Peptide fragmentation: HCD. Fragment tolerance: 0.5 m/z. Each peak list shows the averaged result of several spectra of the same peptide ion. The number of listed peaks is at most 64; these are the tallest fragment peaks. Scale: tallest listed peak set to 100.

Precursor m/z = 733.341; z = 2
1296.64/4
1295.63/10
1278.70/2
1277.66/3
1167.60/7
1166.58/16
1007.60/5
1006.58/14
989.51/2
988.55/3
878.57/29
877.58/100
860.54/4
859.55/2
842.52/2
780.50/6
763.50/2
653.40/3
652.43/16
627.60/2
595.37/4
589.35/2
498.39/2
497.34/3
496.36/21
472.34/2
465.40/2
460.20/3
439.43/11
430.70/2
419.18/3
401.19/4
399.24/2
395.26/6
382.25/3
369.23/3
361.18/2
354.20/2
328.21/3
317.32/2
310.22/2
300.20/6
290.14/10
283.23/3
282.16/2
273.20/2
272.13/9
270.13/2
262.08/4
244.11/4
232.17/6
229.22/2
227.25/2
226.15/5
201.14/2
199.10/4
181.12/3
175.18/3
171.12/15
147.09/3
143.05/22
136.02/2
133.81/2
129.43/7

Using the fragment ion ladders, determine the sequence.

From precursor m/z 733.341 and charge 2+, the neutral mass comes to 1464.667 Da.

y ladder as read from the C-terminus, with water plus a proton (19.018) as the base:
y1 175.18: +156.16 = R
y2 232.17: +56.99 = G
y3 395.26: +163.09 = Y
y4 496.36: +101.10 = T
y5 595.37: +99.01 = V
y6 652.43: +57.06 = G
y7 780.50: +128.07 = K/Q
y8 877.58: +97.08 = P
y9 1006.58: +129.00 = E
y ion 1166.58: +160.00 = possibly C + G (order not shown)
y ion 1295.63: +129.05 = E
From the final y ion to the whole peptide (MH+): 170.04 = possibly A + V, or G + L/I (order not shown)

b-ion ladder, read starting at the N-terminus, from a single proton (1.007):
b2 171.12: +170.11 = possibly A + V, or G + L/I (order not shown)
b3 300.20: +129.08 = E
b ion 460.20: +160.00 = possibly C + G (order not shown)

Together the steps give [gap 170.11]E[gap 160.00]EP(K/Q)GVTYGR, with each open stretch written as its mass.

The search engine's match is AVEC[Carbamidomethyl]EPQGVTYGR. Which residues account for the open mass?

170.11 = AV (calculated 170.106)
160.00 = C[Carbamidomethyl] (calculated 160.031)
Peptide mass: 1464.667 Da (calculated).

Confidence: 99%
Peak assignments:
y_1 175.18
y_2 232.17
y_3 395.26
y_4 496.36
y_5 595.37
y_6 652.43
y_7 780.50
y_8 877.58
y_8++ 439.43
y_9 1006.58
y_10 1166.58
y_11 1295.63
b_2 171.12
b_3 300.20
b_4 460.20
y_8-H2O 859.55
y_8-NH3 860.54
y_9-H2O 988.55
y_11-H2O 1277.66
b_3-H2O 282.16
b_3-NH3 283.23
a_2 143.05
a_3 272.13
Y immonium 136.02
y_4 M+1 497.34
y_6 M+1 653.40
y_8 M+1 878.57
y_9 M+1 1007.60
y_10 M+1 1167.60
y_11 M+1 1296.64